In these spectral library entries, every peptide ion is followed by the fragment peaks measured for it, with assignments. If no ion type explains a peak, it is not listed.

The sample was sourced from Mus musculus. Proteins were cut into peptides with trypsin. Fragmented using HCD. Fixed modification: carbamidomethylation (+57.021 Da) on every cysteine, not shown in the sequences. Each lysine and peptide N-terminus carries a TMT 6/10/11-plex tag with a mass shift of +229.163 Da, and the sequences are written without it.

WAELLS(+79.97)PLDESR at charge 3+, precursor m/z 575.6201
m/z 102.055 (I=11) = Imm-E
m/z 158.092 (I=4) = y1-NH3
m/z 175.119 (I=10) = y1
m/z 230.170 (I=9) = intact tag
m/z 262.150 (I=22) = y2
m/z 358.682 (I=3) = y6²⁺
m/z 388.254 (I=4) = a1
m/z 391.193 (I=20) = y3
m/z 416.248 (I=18) = b1
m/z 459.291 (I=3) = a2
m/z 487.286 (I=31) = b2
m/z 506.220 (I=33) = y4
m/z 588.334 (I=17) = a3
m/z 616.329 (I=100) = b3
m/z 619.305 (I=30) = y5
m/z 701.417 (I=8) = a4
m/z 716.356 (I=17) = y6
m/z 729.412 (I=41) = b4
m/z 785.375 (I=12) = y7-H3PO4
m/z 898.464 (I=19) = y8-H3PO4
m/z 911.519 (I=4) = b6-H3PO4
m/z 1011.549 (I=3) = y9-H3PO4
ID confidence: 99%

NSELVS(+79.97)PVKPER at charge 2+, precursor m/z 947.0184
m/z 175.119 (I=9) = y1
m/z 230.170 (I=18) = intact tag
m/z 316.219 (I=2) = a1
m/z 344.213 (I=5) = b1
m/z 401.214 (I=11) = y3
m/z 532.293 (I=2) = a3
m/z 560.289 (I=9) = b3
m/z 673.370 (I=6) = b4
m/z 758.473 (I=3) = y4
m/z 772.440 (I=7) = b5
m/z 841.462 (I=15) = b6-H3PO4
m/z 898.026 (I=100) = precursor-H3PO4²⁺
m/z 938.501 (I=2) = precursor-NH3²⁺
m/z 954.592 (I=16) = y6
m/z 1023.613 (I=2) = y7-H3PO4
m/z 1122.673 (I=2) = y8-H3PO4
m/z 1451.828 (I=5) = y11-H3PO4
ID confidence: 99%